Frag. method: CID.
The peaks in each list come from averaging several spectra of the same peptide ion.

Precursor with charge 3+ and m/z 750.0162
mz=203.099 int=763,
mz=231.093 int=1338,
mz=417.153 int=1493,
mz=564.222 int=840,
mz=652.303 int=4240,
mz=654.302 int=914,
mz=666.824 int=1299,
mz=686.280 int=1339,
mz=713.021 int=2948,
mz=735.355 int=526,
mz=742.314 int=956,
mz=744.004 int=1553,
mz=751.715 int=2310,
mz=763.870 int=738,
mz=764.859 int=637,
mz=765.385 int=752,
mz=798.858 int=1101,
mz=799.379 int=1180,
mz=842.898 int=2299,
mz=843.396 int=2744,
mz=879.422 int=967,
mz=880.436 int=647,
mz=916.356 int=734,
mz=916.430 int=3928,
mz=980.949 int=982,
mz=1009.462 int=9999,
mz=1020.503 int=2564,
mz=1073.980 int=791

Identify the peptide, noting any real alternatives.
TEGEFSAGHPEGAVNIPYMNK [99%]

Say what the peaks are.
203.099 → a2
231.093 → b2
417.153 → b4
564.222 → b5
652.303 → y5
654.302 → y18^3+
666.824 → y12^2+
735.355 → y13^2+
742.314 → b15^2+
744.004 → prec-H2O^3+
763.870 → y14^2+
765.385 → y6
798.858 → b16^2+
799.379 → y15^2+
842.898 → y16^2+
843.396 → y16^2+ M+1
879.422 → y7
880.436 → y7 M+1
916.356 → b9
916.430 → y17^2+
980.949 → y18^2+
1009.462 → y19^2+
1073.980 → y20^2+